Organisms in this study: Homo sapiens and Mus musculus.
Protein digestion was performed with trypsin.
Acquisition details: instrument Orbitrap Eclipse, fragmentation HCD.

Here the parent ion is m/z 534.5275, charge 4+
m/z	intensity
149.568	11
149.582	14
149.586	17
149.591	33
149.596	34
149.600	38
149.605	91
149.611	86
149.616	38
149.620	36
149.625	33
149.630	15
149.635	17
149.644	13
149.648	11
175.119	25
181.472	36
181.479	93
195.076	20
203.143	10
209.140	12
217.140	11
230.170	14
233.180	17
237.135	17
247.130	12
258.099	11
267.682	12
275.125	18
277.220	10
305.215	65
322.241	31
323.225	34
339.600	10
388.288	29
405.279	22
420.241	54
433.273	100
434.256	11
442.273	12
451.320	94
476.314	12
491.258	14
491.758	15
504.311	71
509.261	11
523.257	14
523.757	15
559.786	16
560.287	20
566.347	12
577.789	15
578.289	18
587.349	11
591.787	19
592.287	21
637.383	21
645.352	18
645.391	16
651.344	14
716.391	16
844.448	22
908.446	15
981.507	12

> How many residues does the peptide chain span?
Its length is 12 residues.

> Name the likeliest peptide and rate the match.
(tmtpro)-QAM(ox)EQHHVQQM(ox)K(tmtpro) 95%

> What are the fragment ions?
305.215: tag ion
405.279: a(1)
433.273: b(1)
451.320: y(1)
476.314: a(2)
504.311: b(2)
523.257: b(6)++
523.757: b(6)++ isotope
587.349: b(3)-CH4SO
591.787: b(7)++
592.287: b(7)++ isotope
651.344: b(3)
716.391: b(4)-CH4SO
844.448: b(5)-CH4SO
908.446: b(5)
981.507: b(6)-CH4SO